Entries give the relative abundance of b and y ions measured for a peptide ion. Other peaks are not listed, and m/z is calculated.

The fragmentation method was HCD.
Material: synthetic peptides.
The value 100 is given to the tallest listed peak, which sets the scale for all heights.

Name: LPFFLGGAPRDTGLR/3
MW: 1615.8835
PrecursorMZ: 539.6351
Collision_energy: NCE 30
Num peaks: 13
175.119 7 y1
211.144 11 b2
358.213 5 b3
446.272 9 y4
471.759 3 y9++
500.270 40 y10++
505.281 6 b4
556.812 42 y11++
630.346 87 y12++
665.351 2 b13++
703.881 100 y13++
717.400 2 y6
752.407 34 y14++

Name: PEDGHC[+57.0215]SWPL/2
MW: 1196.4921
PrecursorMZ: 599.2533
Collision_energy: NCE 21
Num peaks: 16
227.103 3 b2
229.155 100 y2
342.130 1 b3
415.234 5 y3
485.180 11 b8++
502.266 1 y4
533.706 15 b9++
536.210 4 b5
662.297 2 y5
696.241 3 b6
783.273 7 b7
799.356 1 y6
856.377 1 y7
969.352 96 b8
971.404 4 y8
1100.447 1 y9

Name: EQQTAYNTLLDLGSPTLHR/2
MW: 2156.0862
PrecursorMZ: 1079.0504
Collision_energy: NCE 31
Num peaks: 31
175.119 33 y1
258.108 28 b2
312.178 28 y2
386.167 19 b3
425.262 10 y3
487.215 11 b4
526.310 3 y4
558.252 15 b5
623.362 64 y5
710.394 27 y6
721.315 11 b6
767.416 79 y7
800.428 3 y14++
835.358 2 b7
835.947 3 y15++
880.500 100 y8
886.471 2 y16++
936.406 4 b8
950.500 2 y17++
995.527 76 y9
1049.490 4 b9
1108.611 71 y10
1221.695 41 y11
1277.601 3 b11
1322.743 38 y12
1436.786 58 y13
1447.706 2 b13
1599.849 51 y14
1670.886 22 y15
1771.934 16 y16
1899.992 4 y17

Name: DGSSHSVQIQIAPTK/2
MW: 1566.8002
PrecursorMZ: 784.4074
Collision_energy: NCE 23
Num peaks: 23
147.113 9 y1
345.213 100 y3
416.250 51 y4
484.179 30 b5
520.244 7 b10++
529.334 13 y5
571.211 20 b6
576.786 3 b11++
611.351 30 y11++
654.867 17 y12++
657.393 16 y6
670.279 15 b7
698.383 6 y13++
726.894 82 y14++
770.477 11 y7
798.338 16 b8
898.536 26 y8
911.422 18 b9
997.604 20 y9
1039.480 19 b10
1084.636 36 y10
1152.564 25 b11
1223.601 55 b12

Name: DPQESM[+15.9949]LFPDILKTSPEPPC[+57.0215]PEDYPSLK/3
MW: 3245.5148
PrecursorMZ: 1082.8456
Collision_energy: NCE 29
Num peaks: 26
147.113 10 y1
213.087 16 b2
260.197 10 y2
341.146 20 b3
444.282 36 y4
470.188 38 b4
557.220 16 b5
607.345 45 y5
651.805 100 y11++
704.256 20 b6
722.372 8 y6
764.853 9 y13++
808.369 10 y14++
816.403 7 b14++
817.340 40 b7
922.940 11 y16++
948.467 27 y8
964.408 48 b8
979.482 9 y17++
1142.064 46 y20++
1205.551 11 y10
1215.599 14 y21++
1272.141 11 y22++
1302.604 72 y11
1345.658 9 y23++
1528.699 32 y13

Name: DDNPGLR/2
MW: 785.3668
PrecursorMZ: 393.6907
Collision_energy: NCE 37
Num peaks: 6
175.119 100 y1
221.642 10 y4++
231.061 20 b2
345.224 11 y3
442.277 93 y4
556.320 12 y5

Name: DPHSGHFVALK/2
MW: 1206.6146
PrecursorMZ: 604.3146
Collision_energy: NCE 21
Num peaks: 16
147.113 1 y1
260.197 1 y2
331.234 1 y3
350.146 1 b3
437.178 1 b4
474.720 1 b9++
498.275 60 y9++
531.262 2 b10++
546.801 100 y10++
631.258 1 b6
771.451 2 y7
858.483 3 y8
877.395 1 b8
948.432 1 b9
995.542 1 y9
1061.516 1 b10

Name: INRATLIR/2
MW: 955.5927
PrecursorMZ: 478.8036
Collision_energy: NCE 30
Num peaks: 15
175.119 100 y1
228.134 6 b2
288.203 4 y2
335.206 2 b6++
365.240 9 y6++
384.235 9 b3
391.748 2 b7++
401.287 5 y3
422.262 11 y7++
455.272 2 b4
502.335 12 y4
556.320 10 b5
573.372 34 y5
669.404 49 b6
782.488 47 b7

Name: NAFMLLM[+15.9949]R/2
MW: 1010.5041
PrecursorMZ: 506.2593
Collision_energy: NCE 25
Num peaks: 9
175.119 13 y1
186.087 47 b2
333.156 54 b3
413.719 19 y6++
435.238 18 y3
449.238 14 y7++
548.323 37 y4
679.363 87 y5
826.431 100 y6